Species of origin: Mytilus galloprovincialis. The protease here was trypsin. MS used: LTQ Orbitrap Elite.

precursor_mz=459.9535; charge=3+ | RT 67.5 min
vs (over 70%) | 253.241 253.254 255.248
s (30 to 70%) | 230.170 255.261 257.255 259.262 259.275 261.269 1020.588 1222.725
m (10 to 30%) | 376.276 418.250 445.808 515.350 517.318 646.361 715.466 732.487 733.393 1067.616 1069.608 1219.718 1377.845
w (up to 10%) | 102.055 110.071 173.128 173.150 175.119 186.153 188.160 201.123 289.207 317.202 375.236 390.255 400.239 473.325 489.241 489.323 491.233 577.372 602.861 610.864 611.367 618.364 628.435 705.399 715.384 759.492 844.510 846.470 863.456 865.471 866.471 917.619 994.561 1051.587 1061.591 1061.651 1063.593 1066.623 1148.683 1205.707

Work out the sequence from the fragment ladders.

With m/z 459.9535 and charge 3+, the precursor has a neutral mass of 1376.839 Da.

The y-ion series, read from the C-terminus, with a start of 19.018 (water plus a proton):
y1 376.276: +357.258 = K(+229.16)
y? 732.487: +356.211 = a gap, not read here
y? 1061.651: +329.164 = a gap, not read here
MH+ exceeds the last y ion by 316.19, corresponding to S with the terminal +229.16

Beginning at a proton (1.007), read the b ions from the N-terminus:
b1 317.202: +316.195 = S with the terminal +229.16
b2 418.250: +101.048 = T
b3 517.318: +99.068 = V
b4 646.361: +129.043 = E
b5 733.393: +87.032 = S
b6 846.470: +113.077 = L/I
Whole peptide (MH+, less water) minus the last b ion: 513.37 = a gap that may be K(+229.16) + R (this step gives no order)

Given the precursor mass, the b ion at 846.470 and the y ion at 376.276 break bonds that are 156.11 apart: R

Match: [TMT6plex]-STVESLRK[TMT6plex], calculated mass 1376.839 Da. Telling L from I takes more than these masses.

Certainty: high, 99%
Fragment annotation:
102.055	immonium E
230.170	tag ion
289.207	a1
317.202	b1
376.276	y1
390.255	a2
400.239	b2-H2O
418.250	b2
489.323	a3
515.350	y2-NH3
517.318	b3
618.364	a4
628.435	y3-NH3
646.361	b4
705.399	a5
715.384	b5-H2O
715.466	y4-NH3
732.487	y4
733.393	b5
844.510	y5-NH3
846.470	b6
1061.651	y7
1377.845	precursor